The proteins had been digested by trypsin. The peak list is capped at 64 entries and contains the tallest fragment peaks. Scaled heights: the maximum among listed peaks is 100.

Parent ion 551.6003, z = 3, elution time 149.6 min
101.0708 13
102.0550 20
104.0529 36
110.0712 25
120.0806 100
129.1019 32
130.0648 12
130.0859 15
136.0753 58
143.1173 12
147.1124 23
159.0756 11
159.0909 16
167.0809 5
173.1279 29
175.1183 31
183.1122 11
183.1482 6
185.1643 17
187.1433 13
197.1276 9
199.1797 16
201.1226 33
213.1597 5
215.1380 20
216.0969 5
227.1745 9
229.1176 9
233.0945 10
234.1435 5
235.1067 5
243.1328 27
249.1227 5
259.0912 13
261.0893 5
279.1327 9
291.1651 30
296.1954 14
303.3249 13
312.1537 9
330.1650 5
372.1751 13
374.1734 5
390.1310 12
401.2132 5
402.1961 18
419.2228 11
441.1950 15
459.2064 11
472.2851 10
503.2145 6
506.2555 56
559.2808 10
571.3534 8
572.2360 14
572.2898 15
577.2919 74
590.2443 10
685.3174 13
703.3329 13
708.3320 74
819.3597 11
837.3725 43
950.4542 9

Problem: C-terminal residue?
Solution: Lysine, written K.

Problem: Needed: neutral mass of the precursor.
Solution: The neutral mass is 1651.779 Da, from (m/z − 1.00728) × 3.

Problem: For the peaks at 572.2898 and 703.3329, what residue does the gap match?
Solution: The gap is 131.0431, which matches methionine (M), residue mass 131.0405.

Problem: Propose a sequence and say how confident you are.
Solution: LSLEEMLEMASQGSK
Estimated confidence: 99%

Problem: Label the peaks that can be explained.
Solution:
| m/z | ion |
|---|---|
| 101.07 | imm Q |
| 102.06 | imm E |
| 104.05 | imm M |
| 129.10 | y1-H2O |
| 130.09 | y1-NH3 |
| 147.11 | y1 |
| 159.08 | int. AS |
| 173.13 | a2 |
| 183.11 | b2-H2O |
| 201.12 | b2 |
| 215.14 | int. LE-CO |
| 216.10 | int. SQ |
| 233.09 | int. EM-CO |
| 234.14 | y2 |
| 243.13 | int. LE |
| 259.09 | int. EE |
| 261.09 | int. EM |
| 291.17 | y3 |
| 296.20 | b3-H2O |
| 312.15 | int. SLE-H2O |
| 330.17 | int. SLE |
| 372.18 | int. LEE |
| 374.17 | int. EML |
| 390.13 | int. EEM |
| 401.21 | y4-H2O |
| 402.20 | y4-NH3 |
| 419.22 | y4 |
| 459.21 | int. SLEE |
| 503.21 | int. LEEM |
| 506.26 | y5 |
| 559.28 | y6-H2O |
| 572.29 | b5 |
| 577.29 | y6 |
| 685.32 | b6-H2O |
| 703.33 | b6 |
| 708.33 | y7 |
| 819.36 | y8-H2O |
| 837.37 | y8 |
| 950.45 | y9 |

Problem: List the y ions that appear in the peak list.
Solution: y1, y2, y3, y4, y5, y6, y7, y8 and y9.

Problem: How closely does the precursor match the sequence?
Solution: Calculated m/z: 551.6005; error: -0.4 ppm.